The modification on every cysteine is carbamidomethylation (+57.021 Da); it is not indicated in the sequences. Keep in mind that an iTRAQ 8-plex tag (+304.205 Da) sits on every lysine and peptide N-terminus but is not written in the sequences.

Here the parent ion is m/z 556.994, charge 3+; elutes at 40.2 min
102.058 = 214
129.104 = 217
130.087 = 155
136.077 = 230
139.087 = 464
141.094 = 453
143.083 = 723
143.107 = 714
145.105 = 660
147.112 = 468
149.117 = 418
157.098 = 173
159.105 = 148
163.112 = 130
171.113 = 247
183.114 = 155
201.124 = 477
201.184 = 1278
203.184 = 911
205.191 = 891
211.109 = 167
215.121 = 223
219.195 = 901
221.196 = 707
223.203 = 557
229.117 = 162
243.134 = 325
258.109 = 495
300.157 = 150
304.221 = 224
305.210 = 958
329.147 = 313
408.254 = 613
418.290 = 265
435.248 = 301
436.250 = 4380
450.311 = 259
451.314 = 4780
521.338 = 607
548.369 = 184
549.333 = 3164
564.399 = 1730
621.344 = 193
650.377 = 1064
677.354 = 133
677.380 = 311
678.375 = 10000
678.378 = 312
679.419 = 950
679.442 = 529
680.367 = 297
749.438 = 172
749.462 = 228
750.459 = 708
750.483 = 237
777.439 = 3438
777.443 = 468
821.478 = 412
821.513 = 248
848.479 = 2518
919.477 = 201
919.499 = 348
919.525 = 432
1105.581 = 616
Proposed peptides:
1. MLEVAAADIK - 0.99
PTMs: only the fixed ones
Bonds covered: 9 of 9
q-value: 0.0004
Protein match: Cytosolic non-specific dipeptidase (CNDP2, A0ABI7X4T6)
Location: 44-53
Order taken from the database: none
Peak annotations: 451.314 y1+ | 564.399 y2+ | 679.419 y3+ | 750.459 y4+ | 436.250 b1+ | 549.333 b2+ | 678.378 b3+ | 777.443 b4+ | 848.479 b5+ | 919.525 b6+ | 1105.581 b8+ | 408.254 a1+ | 521.338 a2+ | 650.377 a3+ | 171.113 internal VA | 201.124 internal EV-CO | 229.117 internal EV | 243.134 internal LE | 258.109 internal AAD | 305.210 cleaved tag

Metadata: Species of origin: Felis catus. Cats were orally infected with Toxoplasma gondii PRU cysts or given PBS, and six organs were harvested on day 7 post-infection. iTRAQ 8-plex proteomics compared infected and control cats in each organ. The sample: time: 7 days post-infection. Cleaved with trypsin. Recorded on TripleTOF 5600.